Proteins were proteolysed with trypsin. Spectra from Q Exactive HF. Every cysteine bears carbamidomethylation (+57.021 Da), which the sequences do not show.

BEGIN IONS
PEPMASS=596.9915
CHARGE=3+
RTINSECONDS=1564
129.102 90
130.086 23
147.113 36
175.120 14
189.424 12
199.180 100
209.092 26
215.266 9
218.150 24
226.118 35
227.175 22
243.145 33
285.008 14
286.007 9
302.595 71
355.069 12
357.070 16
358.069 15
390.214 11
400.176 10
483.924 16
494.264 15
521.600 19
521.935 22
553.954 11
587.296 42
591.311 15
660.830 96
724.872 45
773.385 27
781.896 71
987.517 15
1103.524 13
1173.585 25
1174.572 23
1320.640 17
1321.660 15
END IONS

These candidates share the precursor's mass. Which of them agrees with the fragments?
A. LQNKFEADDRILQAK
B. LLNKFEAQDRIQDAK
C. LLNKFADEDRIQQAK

The answer is C. Matched b and y ions by option: 2 for A, 9 for B and 11 for C.

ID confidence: 99%
Assignments: 199.180 = a2, 660.830 = y11++, 129.102 = y1-H2O, 781.896 = y13++, 724.872 = y12++, 587.296 = y10++, 147.113 = y1, 243.145 = internal NK, 773.385 = y13-NH3++, 1173.585 = y10, 218.150 = y2, 130.086 = y1-NH3, 521.935 = y13+++ isotope, 227.175 = b2, 521.600 = y13+++, 1320.640 = y11, 591.311 = prec-NH3+++, 987.517 = y8, 494.264 = y8++, 390.214 = internal NKF